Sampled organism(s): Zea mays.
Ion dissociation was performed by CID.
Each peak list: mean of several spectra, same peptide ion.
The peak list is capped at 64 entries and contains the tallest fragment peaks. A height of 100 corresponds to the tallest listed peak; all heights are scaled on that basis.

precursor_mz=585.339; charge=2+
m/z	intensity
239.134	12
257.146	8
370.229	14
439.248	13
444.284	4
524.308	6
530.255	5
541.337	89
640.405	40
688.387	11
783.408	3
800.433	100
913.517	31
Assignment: (ac)-TLLC(cam)VPLVGR (confident)
Elemental formula: C52H92N14O14S; Monoisotopic mass: 1168.6638 Da; Share of listed intensity explained: 93%; Cleavages seen: 5 of 9; Order not shown by the fragments: T1-L2, L7-R10
Marked peaks:
| m/z | ion |
|---|---|
| 239.134 | b2-H2O |
| 257.146 | b2 |
| 370.229 | b3 |
| 444.284 | y4 |
| 524.308 | y5-NH3 |
| 530.255 | b4 |
| 541.337 | y5 |
| 640.405 | y6 |
| 783.408 | y7-NH3 |
| 800.433 | y7 |
| 913.517 | y8 |